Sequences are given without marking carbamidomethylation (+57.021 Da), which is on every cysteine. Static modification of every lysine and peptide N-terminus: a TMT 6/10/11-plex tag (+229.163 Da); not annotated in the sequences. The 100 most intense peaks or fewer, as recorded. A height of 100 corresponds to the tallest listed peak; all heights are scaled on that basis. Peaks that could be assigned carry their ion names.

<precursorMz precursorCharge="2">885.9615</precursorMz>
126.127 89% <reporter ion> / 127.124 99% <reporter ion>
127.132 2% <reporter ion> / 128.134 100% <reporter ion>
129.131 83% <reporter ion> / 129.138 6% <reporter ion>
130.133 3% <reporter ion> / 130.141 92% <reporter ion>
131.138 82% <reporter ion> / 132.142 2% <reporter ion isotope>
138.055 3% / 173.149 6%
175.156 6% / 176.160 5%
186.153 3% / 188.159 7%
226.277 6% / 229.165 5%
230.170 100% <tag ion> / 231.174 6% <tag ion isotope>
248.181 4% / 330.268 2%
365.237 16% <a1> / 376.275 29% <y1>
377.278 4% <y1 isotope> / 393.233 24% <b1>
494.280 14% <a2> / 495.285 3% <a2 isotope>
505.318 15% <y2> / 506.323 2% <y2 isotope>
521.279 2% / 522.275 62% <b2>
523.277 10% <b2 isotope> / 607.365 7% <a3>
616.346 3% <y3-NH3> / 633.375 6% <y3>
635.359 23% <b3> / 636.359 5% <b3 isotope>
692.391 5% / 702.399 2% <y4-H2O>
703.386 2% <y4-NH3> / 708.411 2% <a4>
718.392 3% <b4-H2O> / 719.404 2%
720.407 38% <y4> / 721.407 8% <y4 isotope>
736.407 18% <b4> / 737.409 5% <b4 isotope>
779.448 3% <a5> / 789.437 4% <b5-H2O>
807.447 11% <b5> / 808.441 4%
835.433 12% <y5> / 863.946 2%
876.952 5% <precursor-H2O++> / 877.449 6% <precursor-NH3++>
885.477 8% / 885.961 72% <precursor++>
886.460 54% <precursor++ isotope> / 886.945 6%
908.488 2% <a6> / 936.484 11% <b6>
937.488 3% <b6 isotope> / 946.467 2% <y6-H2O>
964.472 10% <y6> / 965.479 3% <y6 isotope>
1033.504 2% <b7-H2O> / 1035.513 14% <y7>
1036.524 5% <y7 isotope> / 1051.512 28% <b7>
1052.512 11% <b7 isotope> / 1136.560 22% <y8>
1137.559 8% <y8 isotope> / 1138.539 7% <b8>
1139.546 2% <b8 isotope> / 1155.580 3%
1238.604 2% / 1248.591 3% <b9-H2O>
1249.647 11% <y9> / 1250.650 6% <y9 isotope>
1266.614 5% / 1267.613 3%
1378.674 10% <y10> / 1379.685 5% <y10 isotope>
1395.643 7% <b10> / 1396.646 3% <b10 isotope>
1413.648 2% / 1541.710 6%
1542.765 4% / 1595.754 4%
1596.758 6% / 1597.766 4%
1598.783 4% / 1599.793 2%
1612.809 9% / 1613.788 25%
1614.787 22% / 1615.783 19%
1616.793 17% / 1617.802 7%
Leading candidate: YEITAEDSQEK (prob. 0.99)
Chemical formula: C71[13C]8H125N15[15N]2O28
Protein match: Phosphorylated adapter RNA export protein (PHAX, Q9H814)
Species: Homo sapiens
Residues whose order the peaks leave open: none

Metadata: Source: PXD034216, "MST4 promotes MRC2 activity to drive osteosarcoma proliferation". The analysed material came from Homo sapiens. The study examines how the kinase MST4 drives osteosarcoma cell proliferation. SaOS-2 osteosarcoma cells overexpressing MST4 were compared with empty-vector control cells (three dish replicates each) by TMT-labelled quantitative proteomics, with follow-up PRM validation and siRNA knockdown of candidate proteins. Experimental condition: strain: SaOS-2; material: osteosarcoma cells; tmt mix: MST4 overexpression and empty vector control, three replicates each. The protein sample was treated with trypsin for digestion. Run on Orbitrap Fusion, fragmented with HCD.